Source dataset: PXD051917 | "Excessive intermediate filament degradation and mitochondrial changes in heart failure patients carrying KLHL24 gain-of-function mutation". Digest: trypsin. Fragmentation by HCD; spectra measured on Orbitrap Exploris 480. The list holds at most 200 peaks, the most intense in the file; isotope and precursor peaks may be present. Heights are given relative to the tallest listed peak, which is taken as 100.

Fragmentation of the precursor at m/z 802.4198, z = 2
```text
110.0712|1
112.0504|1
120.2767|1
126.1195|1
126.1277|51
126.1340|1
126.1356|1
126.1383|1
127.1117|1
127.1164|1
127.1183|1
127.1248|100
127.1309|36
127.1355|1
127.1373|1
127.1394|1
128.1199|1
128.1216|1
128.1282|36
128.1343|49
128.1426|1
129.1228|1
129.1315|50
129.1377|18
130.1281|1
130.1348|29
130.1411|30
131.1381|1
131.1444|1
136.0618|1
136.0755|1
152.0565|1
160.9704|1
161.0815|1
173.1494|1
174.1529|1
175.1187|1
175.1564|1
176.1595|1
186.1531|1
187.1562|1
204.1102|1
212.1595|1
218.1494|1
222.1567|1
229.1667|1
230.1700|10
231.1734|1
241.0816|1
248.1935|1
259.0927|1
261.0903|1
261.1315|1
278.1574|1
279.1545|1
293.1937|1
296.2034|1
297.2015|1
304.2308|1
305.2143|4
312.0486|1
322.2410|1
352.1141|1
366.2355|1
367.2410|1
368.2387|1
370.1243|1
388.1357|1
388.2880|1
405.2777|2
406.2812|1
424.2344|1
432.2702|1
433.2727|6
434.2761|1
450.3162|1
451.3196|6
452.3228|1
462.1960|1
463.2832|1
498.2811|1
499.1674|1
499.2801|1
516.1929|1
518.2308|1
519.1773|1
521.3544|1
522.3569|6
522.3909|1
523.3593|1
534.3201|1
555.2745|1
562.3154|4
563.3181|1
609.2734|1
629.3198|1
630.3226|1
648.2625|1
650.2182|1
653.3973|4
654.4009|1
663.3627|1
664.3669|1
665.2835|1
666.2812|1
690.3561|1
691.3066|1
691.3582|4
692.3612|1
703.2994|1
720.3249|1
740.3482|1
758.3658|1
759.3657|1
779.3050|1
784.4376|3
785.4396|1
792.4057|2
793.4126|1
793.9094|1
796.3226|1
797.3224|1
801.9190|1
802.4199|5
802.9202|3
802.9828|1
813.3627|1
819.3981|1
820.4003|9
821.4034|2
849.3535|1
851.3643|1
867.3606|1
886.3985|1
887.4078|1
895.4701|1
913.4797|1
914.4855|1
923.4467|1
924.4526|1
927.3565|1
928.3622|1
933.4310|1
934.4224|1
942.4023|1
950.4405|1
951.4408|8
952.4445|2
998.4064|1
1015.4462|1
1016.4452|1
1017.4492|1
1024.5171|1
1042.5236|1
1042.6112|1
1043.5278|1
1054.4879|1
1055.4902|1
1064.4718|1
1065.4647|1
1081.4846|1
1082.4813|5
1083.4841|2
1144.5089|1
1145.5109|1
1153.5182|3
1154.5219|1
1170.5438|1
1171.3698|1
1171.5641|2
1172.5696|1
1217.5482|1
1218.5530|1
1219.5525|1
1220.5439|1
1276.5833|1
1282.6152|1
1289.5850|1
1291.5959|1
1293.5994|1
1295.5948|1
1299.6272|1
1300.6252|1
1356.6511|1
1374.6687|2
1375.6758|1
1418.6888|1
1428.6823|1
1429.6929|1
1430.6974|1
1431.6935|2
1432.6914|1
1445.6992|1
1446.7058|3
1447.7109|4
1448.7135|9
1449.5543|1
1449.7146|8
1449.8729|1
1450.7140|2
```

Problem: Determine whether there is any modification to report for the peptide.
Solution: Yes, specifically a TMTpro tag on the N-terminus and a TMTpro tag on K8.

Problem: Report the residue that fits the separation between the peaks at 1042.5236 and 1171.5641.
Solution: The residue matching the gap of 129.0405 is glutamate (E), residue mass 129.0426.

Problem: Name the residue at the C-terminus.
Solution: Lysine, written K.

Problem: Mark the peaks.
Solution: 451.3196 [y1], 522.3569 [y2], 653.3973 [y3], 784.4376 [y4], 913.4797 [y5], 1042.5236 [y6], 1171.5641 [y7], 433.2727 [b1], 562.3154 [b2], 691.3582 [b3], 820.4003 [b4], 951.4408 [b5], 1082.4813 [b6], 1153.5182 [b7], 895.4701 [y5-H2O], 1024.5171 [y6-H2O], 933.4310 [b5-H2O], 934.4224 [b5-NH3], 1064.4718 [b6-H2O], 405.2777 [a1], 534.3201 [a2], 663.3627 [a3], 792.4057 [a4], 923.4467 [a5], 1054.4879 [a6], 802.4199 [prec++], 241.0816 [internal EE-H2O], 259.0927 [internal EE], 261.0903 [internal EM], 370.1243 [internal EEE-H2O], 388.1357 [internal EEE], 519.1773 [internal EEEM], 305.2143 [intact tag], 126.1195 [reporter], 126.1277 [reporter], 126.1340 [reporter], 126.1356 [reporter], 127.1183 [reporter], 127.1248 [reporter], 127.1309 [reporter], 127.1355 [reporter], 127.1373 [reporter], 127.1394 [reporter], 128.1216 [reporter], 128.1282 [reporter], 128.1343 [reporter], 128.1426 [reporter], 129.1315 [reporter], 129.1377 [reporter], 130.1281 [reporter], 130.1348 [reporter], 130.1411 [reporter], 131.1381 [reporter], 131.1444 [reporter], 406.2812 [a1 M+1], 434.2761 [b1 M+1], 452.3228 [y1 M+1], 523.3593 [y2 M+1], 563.3181 [b2 M+1], 654.4009 [y3 M+1], 664.3669 [a3 M+1], 692.3612 [b3 M+1], 785.4396 [y4 M+1], 793.4126 [a4 M+1], 802.9202 [prec++ M+1], 821.4034 [b4 M+1], 914.4855 [y5 M+1], 924.4526 [a5 M+1], 952.4445 [b5 M+1], 1043.5278 [y6 M+1], 1055.4902 [a6 M+1], 1083.4841 [b6 M+1], 1154.5219 [b7 M+1], 1172.5696 [y7 M+1]

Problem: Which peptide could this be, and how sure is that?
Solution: [+304.2071]-QEEEMMAK[+304.2071]
Confidence: almost certain
Could also be: none

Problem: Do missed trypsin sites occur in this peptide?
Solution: No missed sites.

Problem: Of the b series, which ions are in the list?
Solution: b1, b2, b3, b4, b5, b6 and b7.

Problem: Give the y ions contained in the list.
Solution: y1, y2, y3, y4, y5, y6 and y7.